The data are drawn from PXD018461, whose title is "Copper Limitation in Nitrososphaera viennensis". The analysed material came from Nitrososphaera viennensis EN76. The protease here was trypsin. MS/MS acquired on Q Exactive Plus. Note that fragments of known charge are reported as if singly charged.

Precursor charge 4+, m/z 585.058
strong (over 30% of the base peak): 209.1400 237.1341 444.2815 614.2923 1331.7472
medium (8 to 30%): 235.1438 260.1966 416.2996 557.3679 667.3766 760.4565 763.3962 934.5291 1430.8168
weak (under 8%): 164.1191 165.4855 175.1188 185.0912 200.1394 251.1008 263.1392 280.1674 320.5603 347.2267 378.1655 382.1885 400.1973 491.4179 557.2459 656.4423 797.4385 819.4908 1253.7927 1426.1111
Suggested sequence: HVYVDAKDEFAKDYVIPSIK, firm
Mods: none
Formula: C109H165N25O32
Monoisotopic mass: 2336.2052 Da
Intensity explained: 72%
Bonds covered: 10 of 19
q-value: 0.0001
Observed mass: 2336.203 Da
Stretches of unproven order: H1-V2, V4-D5, A6-K12, I19-K20
Fragment matches: 185.0912 internal PS | 200.1394 internal AK | 209.1400 a2 | 235.1438 internal VY-CO | 237.1341 b2 | 260.1966 y2 | 263.1392 internal VY | 347.2267 y3 | 378.1655 internal YVD | 382.1885 b3-H2O | 400.1973 b3 | 444.2815 y4 | 557.3679 y5 | 614.2923 b5 | 656.4423 y6 | 819.4908 y7 | 934.5291 y8